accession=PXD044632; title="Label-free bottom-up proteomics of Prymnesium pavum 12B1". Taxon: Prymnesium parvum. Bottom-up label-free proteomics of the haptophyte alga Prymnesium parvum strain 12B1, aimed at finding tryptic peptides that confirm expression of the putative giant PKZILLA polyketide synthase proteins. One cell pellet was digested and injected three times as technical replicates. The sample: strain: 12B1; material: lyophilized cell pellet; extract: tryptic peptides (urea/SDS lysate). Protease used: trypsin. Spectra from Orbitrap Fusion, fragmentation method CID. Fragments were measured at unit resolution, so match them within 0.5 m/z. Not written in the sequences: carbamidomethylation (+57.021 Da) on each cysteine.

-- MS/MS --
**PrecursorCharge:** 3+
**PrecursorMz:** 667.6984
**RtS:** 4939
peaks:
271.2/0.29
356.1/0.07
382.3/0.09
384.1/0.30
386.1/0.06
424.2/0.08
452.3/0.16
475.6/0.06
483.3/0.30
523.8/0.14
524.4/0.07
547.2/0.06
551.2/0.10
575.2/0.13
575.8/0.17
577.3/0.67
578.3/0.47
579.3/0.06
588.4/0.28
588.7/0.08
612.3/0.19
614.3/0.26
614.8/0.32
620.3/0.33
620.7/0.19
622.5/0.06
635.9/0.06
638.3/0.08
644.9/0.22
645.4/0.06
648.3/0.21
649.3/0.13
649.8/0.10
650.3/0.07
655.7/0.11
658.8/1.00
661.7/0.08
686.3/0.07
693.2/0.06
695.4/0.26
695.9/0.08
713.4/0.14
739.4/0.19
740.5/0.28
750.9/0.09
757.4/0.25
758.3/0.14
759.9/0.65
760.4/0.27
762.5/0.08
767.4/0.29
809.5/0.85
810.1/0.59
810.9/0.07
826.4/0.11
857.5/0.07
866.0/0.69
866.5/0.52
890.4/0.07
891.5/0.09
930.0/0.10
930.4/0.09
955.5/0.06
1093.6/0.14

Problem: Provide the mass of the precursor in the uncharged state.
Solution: Computed: 2000.073 Da. Method: (m/z − 1.00728) × 3.

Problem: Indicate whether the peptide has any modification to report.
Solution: No, there is none to report.

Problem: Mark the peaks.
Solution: 648.3 -> y5, 523.8 -> y9++, 588.4 -> y10++ +E, 644.9 -> y11++ +L, 759.9 -> y13++ +ET, 809.5 -> y14++ +V, 866.0 -> y15++ +I, 930.0 -> y16++ +Q, 620.3 -> y16+++, 271.2 -> b3 +AAQ, 384.1 -> b4 +I, 483.3 -> b5 +V, 612.3 -> b6 +E, 713.4 -> b7 +T, 826.4 -> b8 +L, 955.5 -> b9 +E, 577.3 -> b11++ +PT, 635.9 -> y11-H2O++, 750.9 -> y13-H2O++, 695.4 -> y12++ or b7-H2O, 661.7 -> parent-H2O+++

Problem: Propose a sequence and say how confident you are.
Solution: AAQIVETLEPTEAKPYLK
ID confidence: secure, 99%

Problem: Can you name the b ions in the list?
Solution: b3, b4, b5, b6, b7, b8, b9 and b11.

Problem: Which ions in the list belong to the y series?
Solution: y5, y9, y10, y11, y13, y14, y15 and y16.

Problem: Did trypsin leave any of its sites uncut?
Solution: No missed sites.

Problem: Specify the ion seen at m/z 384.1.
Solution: The peak at m/z 384.1 belongs to b4, i.e. the first 4 residues (AAQI), charge 1+.